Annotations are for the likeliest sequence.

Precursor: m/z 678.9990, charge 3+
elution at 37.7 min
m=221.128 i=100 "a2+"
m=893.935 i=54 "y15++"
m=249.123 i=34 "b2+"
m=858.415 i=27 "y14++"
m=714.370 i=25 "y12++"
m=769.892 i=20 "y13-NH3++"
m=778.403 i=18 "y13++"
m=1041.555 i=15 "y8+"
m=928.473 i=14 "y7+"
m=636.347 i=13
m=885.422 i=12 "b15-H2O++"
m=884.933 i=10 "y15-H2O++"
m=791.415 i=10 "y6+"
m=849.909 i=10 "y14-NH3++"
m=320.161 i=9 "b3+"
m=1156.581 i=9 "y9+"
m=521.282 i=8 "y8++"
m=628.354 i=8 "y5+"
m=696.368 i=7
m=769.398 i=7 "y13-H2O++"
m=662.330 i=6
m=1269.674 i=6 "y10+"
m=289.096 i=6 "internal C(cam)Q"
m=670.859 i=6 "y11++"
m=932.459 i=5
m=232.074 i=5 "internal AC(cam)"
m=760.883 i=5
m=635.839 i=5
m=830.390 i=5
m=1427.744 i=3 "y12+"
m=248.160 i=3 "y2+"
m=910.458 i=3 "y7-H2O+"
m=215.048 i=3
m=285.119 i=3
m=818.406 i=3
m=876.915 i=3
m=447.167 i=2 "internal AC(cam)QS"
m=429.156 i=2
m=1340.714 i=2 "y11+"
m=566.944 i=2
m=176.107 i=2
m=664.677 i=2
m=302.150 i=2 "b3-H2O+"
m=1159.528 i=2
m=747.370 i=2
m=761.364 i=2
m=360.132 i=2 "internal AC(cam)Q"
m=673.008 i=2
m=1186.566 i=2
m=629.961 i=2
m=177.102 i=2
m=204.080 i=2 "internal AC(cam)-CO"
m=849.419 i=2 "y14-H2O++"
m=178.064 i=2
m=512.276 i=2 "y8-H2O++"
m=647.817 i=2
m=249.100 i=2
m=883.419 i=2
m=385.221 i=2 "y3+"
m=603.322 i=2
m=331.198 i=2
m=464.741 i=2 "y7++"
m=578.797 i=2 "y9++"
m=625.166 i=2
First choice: TFAC(cam)QSALDIHYRSHTK (0.99)
Modified residues: carbamidomethylation on C4 | Molecular formula: C88H135N27O27S | Precursor error: +0.5 ppm | Intensity explained: 82% | Taxon: Homo sapiens | Precursor neutral mass: 2033.975 Da | Residues whose order the peaks leave open: T1-F2, R13-S14, T16-K17

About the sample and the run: Sample: Homo sapiens. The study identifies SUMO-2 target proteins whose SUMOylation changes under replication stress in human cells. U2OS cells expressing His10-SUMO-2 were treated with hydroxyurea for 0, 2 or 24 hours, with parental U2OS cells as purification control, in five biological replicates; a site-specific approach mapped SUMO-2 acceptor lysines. Experimental condition: strain: U2OS; treatment: hydroxyurea; time: 2 h; extract: His10-SUMO-2 conjugate purification (denaturing). Digestion enzyme: trypsin. Note that fragmentation was by HCD.